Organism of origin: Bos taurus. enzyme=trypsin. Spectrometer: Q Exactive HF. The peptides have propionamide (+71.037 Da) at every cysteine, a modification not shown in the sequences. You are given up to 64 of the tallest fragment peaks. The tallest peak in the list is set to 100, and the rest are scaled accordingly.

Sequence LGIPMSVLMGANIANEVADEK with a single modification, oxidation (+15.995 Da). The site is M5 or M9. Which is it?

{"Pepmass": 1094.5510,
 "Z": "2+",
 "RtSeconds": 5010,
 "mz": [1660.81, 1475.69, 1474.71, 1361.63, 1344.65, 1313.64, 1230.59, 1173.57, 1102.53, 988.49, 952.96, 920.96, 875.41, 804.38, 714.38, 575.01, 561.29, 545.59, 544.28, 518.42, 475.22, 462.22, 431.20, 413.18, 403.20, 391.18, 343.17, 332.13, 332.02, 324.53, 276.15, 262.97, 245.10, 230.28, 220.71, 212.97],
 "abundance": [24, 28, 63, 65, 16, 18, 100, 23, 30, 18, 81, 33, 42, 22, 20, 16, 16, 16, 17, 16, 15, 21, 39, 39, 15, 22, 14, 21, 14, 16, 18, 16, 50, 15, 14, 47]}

The peptide is LGIPM[+15.9949]SVLMGANIANEVADEK, with the modification on M5. Compatible with y13+ at 1361.63, y14+ at 1474.71 and y16+ at 1660.81: M5. Not compatible: M9.

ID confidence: 99%
Peak assignments:
245.10: internal-PM[+15.9949]
276.15: y2+
332.13: internal-PM[+15.9949]S
391.18: y3+
431.20: internal-PM[+15.9949]SV
462.22: y4+
561.29: y5+
714.38: b7+
804.38: y7+
875.41: y8+
920.96: y18-CH4SO++
952.96: y18++
988.49: y9+
1102.53: y10+
1173.57: y11+
1230.59: y12+
1361.63: y13+
1474.71: y14+
1660.81: y16+